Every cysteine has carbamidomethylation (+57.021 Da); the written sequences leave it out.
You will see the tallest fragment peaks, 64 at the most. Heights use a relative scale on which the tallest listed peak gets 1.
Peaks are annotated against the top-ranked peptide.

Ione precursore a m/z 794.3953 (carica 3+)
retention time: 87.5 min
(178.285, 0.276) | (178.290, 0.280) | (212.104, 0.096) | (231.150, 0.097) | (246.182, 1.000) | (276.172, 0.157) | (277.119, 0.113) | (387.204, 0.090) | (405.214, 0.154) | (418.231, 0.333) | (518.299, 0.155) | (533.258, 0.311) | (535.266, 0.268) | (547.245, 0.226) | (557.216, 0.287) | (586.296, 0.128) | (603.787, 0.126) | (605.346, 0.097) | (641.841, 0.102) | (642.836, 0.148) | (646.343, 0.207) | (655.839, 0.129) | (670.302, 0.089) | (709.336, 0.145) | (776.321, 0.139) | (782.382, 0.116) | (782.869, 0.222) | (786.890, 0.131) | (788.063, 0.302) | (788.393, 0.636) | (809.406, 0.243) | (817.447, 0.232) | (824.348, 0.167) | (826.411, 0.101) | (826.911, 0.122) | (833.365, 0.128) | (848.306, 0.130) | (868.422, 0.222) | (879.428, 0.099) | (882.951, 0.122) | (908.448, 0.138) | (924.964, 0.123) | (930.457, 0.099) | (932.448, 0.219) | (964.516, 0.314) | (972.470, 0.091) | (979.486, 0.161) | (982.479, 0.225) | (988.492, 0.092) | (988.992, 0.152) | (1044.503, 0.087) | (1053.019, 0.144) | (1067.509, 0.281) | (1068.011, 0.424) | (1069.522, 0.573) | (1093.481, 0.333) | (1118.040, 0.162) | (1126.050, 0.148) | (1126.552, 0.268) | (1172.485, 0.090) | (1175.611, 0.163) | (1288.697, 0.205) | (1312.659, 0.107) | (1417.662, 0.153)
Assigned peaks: none
Top candidate: none found
Precursor neutral mass: 2380.164 Da

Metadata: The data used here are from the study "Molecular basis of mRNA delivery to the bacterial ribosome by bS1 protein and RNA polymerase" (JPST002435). Sample: Escherichia coli. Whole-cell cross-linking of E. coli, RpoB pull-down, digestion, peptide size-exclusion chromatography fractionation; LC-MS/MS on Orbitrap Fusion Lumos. Conditions of this sample: fraction: peptide SEC fraction 8. Cleavage enzyme: trypsin. MS/MS on Orbitrap Fusion Lumos, fragmentation by HCD.